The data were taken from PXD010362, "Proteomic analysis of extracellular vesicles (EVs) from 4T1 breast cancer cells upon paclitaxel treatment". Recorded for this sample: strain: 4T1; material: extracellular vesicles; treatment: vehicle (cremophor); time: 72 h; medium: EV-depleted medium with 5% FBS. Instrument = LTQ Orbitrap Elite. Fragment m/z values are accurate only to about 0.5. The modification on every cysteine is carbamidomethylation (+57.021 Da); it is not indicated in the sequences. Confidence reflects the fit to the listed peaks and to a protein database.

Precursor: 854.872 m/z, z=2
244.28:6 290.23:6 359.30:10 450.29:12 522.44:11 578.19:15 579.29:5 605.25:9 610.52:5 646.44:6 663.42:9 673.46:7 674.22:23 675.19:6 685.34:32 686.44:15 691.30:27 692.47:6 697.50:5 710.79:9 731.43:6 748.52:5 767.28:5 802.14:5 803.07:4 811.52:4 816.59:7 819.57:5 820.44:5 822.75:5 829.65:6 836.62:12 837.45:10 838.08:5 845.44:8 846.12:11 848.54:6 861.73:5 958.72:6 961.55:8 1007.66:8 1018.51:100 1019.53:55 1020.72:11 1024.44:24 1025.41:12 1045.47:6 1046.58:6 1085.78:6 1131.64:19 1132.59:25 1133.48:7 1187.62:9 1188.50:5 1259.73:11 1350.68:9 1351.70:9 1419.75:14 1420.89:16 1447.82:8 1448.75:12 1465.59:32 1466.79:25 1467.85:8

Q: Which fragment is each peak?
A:
1018.51: y8
1019.53: y8 M+1
685.34: y5
1465.59: b11
691.30: b5
1024.44: b8
674.22: b5-NH3
1131.64: y9
686.44: y5 M+1
578.19: b4
1419.75: y11
450.29: b3
1025.41: b8 M+1
846.12: precursor-H2O(2+)
1259.73: y10
522.44: y4
359.30: y3
1187.62: b9
1350.68: b10
1351.70: b10 M+1
663.42: a5
961.55: y7
244.28: y2
692.47: b5 M+1
731.43: b6-NH3
290.23: b2
848.54: y6
675.19: b5-NH3 M+1
579.29: b4 M+1
1188.50: b9 M+1
748.52: b6

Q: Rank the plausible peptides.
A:
1. CECQIGLYYYDPK, 99%

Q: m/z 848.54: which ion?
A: That peak, m/z 848.54, is y6: the last 6 residues (YYYDPK), charge 1+.